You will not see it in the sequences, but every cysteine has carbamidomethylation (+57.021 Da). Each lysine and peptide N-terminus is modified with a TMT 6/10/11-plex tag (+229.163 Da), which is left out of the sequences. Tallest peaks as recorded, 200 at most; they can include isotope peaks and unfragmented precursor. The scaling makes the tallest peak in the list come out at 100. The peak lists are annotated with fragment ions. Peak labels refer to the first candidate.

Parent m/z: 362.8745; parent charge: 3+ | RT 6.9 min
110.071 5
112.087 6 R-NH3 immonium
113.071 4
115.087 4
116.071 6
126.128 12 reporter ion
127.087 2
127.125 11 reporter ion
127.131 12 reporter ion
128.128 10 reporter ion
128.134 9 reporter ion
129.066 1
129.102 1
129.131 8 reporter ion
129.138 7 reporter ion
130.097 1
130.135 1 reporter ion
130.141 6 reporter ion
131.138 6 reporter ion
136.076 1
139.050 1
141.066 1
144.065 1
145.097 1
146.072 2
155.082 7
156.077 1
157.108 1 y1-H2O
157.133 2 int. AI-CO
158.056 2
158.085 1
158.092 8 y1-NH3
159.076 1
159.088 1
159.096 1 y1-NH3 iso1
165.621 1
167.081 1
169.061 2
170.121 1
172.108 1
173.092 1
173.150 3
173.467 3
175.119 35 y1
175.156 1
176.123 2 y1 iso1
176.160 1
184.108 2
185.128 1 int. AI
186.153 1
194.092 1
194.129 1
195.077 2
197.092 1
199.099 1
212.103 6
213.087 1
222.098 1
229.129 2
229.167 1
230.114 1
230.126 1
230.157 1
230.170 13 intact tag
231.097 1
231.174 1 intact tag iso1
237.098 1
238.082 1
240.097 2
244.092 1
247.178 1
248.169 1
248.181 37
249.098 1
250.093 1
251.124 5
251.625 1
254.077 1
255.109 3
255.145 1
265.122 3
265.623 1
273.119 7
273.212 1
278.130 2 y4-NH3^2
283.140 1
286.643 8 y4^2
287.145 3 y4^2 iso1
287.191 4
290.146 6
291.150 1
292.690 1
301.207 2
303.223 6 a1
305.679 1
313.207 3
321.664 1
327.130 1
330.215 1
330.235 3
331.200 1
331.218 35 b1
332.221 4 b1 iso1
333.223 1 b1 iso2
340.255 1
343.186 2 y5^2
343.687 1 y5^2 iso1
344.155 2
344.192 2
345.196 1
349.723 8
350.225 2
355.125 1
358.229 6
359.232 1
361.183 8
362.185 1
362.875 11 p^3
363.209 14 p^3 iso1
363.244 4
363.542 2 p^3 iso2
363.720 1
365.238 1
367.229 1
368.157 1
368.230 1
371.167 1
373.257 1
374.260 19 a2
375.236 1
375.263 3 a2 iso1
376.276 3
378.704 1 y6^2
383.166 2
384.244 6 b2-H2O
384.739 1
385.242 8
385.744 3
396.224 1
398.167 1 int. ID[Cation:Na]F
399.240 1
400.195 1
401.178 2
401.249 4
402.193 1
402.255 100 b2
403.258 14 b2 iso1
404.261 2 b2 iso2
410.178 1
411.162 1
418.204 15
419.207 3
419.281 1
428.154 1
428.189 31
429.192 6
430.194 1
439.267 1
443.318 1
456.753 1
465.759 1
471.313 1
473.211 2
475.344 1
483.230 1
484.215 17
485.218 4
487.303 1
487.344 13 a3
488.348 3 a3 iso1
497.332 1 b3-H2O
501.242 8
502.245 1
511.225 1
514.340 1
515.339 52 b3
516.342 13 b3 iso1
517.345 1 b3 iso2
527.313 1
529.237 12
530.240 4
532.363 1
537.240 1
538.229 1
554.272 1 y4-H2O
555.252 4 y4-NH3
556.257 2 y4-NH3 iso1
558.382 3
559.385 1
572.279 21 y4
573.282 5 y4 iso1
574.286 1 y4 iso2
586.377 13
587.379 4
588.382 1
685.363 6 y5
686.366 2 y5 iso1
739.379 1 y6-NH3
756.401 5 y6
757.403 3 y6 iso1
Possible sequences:
  TAIDFLR, carrying a sodium ion in place of a proton (+21.982 Da) at an undetermined site (0.85)
Protein: Putative vacuolar protein sorting-associated protein (CTHT_0023300, G0S4R9); Residues: 790-796; Measured neutral mass: 1085.602 Da

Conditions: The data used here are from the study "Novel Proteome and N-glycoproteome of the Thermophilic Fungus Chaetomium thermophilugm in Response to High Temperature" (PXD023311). The sample was obtained from Thermochaetoides thermophila. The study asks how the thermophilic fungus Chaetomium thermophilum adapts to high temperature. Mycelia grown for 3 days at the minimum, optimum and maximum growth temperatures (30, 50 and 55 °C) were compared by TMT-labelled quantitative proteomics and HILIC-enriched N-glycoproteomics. Conditions of this sample: strain: CGMCC 3.17990; material: mycelium; medium: CCM medium; time: 3 days growth; temperature: 30, 50 and 55 °C mixed in one TMT set; fraction: 15. For digestion, trypsin was used. Fragmentation by HCD; spectra measured on Q Exactive Plus.